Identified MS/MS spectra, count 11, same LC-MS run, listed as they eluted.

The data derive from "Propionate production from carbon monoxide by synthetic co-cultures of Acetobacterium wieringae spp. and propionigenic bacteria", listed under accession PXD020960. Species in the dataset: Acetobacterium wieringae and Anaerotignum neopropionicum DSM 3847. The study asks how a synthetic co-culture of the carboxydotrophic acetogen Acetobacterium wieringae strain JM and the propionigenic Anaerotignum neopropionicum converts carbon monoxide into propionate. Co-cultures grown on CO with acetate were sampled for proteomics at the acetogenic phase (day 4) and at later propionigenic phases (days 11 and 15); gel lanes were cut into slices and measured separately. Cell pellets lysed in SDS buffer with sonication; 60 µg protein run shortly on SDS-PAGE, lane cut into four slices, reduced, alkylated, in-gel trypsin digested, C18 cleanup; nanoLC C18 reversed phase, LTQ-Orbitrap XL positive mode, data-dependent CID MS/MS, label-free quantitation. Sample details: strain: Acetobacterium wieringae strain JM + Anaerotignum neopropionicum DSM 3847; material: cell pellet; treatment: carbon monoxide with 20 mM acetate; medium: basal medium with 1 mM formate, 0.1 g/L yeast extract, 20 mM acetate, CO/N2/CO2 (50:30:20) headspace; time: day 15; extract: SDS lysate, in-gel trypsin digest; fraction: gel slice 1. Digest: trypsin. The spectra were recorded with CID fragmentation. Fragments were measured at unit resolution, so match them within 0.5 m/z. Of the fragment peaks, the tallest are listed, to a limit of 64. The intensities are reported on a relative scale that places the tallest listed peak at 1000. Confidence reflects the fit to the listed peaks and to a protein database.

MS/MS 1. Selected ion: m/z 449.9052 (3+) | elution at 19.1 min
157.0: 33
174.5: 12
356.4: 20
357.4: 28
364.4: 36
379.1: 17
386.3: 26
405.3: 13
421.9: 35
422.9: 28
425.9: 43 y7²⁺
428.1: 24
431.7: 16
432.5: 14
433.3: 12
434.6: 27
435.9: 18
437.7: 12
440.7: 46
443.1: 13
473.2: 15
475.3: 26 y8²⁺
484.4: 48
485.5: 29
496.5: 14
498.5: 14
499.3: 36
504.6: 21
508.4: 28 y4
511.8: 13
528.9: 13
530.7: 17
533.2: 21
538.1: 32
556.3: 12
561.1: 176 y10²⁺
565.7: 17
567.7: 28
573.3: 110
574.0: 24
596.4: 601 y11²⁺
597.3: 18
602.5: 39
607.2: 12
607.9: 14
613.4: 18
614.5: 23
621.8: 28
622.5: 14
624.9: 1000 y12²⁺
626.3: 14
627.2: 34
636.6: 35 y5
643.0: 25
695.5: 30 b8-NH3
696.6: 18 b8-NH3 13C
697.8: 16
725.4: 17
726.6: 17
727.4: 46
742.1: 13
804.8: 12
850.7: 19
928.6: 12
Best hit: VGAGNVVDKEGFR (confidence 99%)
Residues whose order the peaks leave open: G4-N5, V7-D8, E10-R13

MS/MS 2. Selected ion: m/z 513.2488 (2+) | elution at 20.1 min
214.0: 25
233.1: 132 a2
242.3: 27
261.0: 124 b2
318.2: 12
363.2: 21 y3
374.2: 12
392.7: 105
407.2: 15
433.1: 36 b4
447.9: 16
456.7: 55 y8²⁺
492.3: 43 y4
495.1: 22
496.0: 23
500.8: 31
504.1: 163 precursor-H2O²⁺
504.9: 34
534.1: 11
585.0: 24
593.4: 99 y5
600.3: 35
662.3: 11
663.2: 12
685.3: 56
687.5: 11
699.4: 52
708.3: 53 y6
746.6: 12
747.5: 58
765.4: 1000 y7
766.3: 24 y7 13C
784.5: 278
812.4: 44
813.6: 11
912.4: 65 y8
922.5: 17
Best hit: LFGDTETSR (confidence 99%)
Residues whose order the peaks leave open: T7-R9

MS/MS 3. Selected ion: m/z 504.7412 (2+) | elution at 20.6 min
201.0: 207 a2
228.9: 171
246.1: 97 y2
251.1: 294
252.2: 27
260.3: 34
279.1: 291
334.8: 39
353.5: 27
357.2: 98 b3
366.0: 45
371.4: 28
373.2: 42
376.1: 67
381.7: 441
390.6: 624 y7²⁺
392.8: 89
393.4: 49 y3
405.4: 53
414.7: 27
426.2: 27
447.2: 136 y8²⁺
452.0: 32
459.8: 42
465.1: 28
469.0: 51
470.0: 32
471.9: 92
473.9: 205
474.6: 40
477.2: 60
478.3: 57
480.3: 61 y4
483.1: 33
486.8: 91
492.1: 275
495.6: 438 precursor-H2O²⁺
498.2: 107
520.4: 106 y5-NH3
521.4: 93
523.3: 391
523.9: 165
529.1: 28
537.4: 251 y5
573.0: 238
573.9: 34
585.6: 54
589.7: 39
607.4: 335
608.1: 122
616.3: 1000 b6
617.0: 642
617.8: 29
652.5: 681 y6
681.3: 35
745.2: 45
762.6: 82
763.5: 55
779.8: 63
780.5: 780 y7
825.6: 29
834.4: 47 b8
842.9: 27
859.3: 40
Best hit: DIQDGSFAR (confidence 99%)
Residues whose order the peaks leave open: none

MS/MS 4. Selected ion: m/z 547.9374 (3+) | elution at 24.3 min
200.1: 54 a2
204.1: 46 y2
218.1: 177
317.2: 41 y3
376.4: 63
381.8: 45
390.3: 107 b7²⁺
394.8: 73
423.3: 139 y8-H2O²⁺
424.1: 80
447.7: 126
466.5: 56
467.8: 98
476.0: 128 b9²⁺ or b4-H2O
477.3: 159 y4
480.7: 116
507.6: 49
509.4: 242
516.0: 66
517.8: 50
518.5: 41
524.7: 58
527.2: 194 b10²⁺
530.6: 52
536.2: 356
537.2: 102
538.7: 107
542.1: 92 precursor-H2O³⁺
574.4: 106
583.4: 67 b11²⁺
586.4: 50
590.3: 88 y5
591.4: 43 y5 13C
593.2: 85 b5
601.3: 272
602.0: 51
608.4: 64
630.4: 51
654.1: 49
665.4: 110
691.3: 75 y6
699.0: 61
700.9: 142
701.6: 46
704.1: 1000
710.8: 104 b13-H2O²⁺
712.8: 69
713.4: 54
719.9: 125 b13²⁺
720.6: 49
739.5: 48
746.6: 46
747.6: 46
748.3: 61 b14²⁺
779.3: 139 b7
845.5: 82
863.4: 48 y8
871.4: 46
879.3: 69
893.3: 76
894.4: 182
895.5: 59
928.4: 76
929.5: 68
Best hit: NLHEVGEGDTLC(+57.02)LGK (confidence 98%)
Residues whose order the peaks leave open: N1-V5, G6-E7, G8-D9

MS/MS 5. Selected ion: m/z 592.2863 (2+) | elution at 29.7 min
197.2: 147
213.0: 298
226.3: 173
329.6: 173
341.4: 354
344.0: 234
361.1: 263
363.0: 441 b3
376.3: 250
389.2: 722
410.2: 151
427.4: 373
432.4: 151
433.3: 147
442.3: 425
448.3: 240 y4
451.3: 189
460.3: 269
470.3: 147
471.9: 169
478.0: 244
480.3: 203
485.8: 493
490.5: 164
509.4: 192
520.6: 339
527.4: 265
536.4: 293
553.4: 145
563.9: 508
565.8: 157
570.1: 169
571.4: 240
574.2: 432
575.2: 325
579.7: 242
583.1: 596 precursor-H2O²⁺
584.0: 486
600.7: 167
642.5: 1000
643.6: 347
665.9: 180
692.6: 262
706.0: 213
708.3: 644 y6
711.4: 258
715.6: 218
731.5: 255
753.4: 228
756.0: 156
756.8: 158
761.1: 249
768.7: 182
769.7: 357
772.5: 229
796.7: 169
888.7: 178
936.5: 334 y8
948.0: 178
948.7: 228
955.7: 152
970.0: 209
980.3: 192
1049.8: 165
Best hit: SC(+57.02)DILFTEAK (confidence 90%)
Residues whose order the peaks leave open: S1-C2, L5-F6, T7-K10

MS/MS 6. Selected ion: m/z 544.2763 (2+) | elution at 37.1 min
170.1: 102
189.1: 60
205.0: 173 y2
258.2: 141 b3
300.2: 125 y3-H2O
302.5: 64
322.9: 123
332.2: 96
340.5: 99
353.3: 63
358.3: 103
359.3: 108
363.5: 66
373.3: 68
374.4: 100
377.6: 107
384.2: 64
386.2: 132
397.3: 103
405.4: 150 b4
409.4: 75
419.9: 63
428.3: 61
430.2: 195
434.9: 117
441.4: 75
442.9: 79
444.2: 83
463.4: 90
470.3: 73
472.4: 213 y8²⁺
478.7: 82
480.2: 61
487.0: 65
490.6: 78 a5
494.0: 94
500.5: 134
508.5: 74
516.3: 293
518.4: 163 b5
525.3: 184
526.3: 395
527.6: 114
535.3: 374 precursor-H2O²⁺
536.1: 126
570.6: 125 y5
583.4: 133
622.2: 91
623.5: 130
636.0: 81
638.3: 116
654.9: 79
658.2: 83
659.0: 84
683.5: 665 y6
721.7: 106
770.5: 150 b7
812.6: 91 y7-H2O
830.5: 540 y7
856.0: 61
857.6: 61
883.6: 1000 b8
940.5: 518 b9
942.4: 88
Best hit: SGLFLHDLGE (confidence 99%)
Residues whose order the peaks leave open: S1-G2, H6-D7

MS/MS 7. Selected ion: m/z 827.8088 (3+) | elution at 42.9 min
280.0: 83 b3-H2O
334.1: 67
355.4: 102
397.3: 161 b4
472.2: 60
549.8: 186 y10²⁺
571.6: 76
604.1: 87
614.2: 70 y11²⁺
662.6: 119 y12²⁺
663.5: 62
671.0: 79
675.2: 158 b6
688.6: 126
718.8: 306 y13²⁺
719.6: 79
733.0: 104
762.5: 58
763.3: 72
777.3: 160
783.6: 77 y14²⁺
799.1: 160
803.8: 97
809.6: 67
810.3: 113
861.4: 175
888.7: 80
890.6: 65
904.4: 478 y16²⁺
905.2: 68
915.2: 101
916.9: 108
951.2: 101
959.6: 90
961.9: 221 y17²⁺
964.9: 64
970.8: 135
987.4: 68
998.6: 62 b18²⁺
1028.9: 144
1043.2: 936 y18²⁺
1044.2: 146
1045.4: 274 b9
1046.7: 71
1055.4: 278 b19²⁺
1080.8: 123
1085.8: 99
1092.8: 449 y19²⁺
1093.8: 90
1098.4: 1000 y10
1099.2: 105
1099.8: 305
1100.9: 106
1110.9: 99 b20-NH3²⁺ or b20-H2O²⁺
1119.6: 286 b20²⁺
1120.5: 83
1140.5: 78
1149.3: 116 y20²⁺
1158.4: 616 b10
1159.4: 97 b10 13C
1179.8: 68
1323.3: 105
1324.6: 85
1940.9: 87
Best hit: SPIVYDKIELPKPIISMAIEPK (confidence 99%)
Residues whose order the peaks leave open: S1-P2, K7-I8, P13-A18, P21-K22

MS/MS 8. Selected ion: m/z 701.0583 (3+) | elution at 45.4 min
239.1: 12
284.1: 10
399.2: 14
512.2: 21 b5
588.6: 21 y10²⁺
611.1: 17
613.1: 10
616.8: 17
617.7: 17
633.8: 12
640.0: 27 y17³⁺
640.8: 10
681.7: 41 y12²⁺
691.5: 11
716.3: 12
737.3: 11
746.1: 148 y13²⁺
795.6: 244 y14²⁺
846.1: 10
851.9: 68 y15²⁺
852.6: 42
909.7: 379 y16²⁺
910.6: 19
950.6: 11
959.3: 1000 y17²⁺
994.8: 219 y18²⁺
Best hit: IAVDLVEEGLITKEEALMK (confidence 99%)
Residues whose order the peaks leave open: E8-G9, L10-K19

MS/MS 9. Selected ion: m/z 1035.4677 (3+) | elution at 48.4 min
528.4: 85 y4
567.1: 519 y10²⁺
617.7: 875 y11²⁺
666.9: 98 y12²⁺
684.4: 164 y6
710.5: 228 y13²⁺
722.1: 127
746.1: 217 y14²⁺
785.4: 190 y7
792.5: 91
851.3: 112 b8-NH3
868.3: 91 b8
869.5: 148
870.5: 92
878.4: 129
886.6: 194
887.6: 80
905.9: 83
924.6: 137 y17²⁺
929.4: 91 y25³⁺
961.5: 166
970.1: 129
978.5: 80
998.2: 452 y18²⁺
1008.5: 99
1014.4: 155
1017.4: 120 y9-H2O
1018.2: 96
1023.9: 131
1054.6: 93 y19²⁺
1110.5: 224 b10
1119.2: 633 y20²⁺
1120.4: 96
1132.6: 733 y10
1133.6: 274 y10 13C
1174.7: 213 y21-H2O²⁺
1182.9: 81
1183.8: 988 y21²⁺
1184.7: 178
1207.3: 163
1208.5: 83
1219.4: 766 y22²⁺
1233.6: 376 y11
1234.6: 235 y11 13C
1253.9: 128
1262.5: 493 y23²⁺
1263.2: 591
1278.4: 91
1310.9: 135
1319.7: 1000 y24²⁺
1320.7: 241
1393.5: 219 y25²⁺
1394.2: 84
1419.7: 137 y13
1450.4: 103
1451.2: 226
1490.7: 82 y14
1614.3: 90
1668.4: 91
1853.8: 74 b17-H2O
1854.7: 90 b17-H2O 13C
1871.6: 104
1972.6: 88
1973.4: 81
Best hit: GFDFNSAEEIM(+15.99)DEIASVTPSYTGVSHER (confidence 99%)
Residues whose order the peaks leave open: G1-D3, D12-I14, P19-Y21, G23-V24, S25-R28

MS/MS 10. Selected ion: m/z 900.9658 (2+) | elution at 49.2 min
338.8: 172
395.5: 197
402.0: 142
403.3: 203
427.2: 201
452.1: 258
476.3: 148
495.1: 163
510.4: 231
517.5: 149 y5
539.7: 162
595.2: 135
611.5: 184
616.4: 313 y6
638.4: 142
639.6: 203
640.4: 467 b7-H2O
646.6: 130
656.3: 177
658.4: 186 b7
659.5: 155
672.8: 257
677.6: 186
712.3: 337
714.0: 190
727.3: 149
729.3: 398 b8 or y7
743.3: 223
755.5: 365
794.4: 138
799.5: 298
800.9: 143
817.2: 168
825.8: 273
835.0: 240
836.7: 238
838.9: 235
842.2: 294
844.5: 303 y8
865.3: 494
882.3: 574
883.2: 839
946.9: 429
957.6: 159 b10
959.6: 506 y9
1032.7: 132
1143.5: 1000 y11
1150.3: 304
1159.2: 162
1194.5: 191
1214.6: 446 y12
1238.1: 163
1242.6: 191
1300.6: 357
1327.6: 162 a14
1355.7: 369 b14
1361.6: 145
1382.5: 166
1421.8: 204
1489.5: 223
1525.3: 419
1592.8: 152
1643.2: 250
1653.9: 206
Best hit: IADDTAAALDDIVAGIEK (confidence 98%)
Residues whose order the peaks leave open: I1-A6, A8-L9, D11-I12, G15-K18

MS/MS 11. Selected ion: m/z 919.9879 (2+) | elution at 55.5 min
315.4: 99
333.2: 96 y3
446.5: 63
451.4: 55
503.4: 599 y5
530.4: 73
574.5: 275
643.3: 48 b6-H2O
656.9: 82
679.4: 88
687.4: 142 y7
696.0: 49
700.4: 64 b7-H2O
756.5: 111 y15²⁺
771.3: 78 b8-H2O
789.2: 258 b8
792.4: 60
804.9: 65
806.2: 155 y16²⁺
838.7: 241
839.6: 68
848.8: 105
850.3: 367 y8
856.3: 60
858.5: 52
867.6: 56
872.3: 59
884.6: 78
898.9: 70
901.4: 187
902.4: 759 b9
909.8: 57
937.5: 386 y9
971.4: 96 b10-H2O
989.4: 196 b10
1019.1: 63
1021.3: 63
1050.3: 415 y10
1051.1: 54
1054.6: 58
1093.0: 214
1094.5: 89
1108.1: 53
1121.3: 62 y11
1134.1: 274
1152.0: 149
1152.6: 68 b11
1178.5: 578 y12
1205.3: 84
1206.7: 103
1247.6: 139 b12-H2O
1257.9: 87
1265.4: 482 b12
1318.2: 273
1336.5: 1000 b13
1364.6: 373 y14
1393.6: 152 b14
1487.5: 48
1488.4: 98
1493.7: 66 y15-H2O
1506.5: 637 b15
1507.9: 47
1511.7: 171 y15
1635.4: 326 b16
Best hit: DIVFGEGALSYLAGLEGK (confidence 90%)
Residues whose order the peaks leave open: D1-I2, G5-E6, G17-K18